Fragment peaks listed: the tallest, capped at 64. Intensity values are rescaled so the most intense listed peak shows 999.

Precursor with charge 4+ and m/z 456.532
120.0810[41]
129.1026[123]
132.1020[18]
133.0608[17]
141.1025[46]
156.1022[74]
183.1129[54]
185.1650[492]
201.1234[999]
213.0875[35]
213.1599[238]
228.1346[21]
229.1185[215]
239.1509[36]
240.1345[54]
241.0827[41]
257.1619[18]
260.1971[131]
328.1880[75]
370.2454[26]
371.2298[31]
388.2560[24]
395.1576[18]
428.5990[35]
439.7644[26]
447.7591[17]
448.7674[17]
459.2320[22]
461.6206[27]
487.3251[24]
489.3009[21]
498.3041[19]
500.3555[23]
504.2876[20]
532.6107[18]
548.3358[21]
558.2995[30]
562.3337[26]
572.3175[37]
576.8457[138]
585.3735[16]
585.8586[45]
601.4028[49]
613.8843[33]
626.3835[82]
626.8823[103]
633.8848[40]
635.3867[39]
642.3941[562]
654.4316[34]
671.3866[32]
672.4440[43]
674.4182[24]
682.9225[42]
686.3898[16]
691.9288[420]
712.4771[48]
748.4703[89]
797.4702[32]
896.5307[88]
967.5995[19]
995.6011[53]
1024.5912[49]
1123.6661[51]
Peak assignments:
- 132.1020: y1 +L
- 260.1971: y2 +K
- 388.2560: y3 +Q
- 487.3251: y4 +V
- 712.4771: y6 +PK
- 585.3735: y10^2+
- 613.8843: y11^2+ +G
- 642.3941: y12^2+ +G
- 428.5990: y12^3+
- 691.9288: y13^2+ +V
- 461.6206: y13^3+
- 748.4703: y14^2+ +L
- 229.1185: b2 +DI
- 328.1880: b3 +V
- 370.2454: y3-H2O
- 371.2298: y3-NH3
- 633.8848: y12-NH3^2+
- 682.9225: y13-H2O^2+
- 201.1234: a2
- 185.1650: internal IV-CO
- 213.1599: internal IV
- 228.1346: internal VQ
- 257.1619: internal QK
Possible identities:
  DIVLVGGSTRIPKVQKL 50%
  DLVLVGGSTRIPKVQKL 50%
The sequence fits with Ile and with Leu.

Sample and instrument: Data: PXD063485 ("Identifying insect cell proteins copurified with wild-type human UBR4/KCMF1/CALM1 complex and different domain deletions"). The specimen is from Trichoplusia ni. Sample details: strain: High Five cells; material: purified recombinant human UBR4/KCMF1/CALM1 complex with copurified insect proteins; extract: HisTrap affinity and size-exclusion purification. The peptides result from digestion with Asp-N. Fragmentation: HCD; instrument: Orbitrap Exploris 480.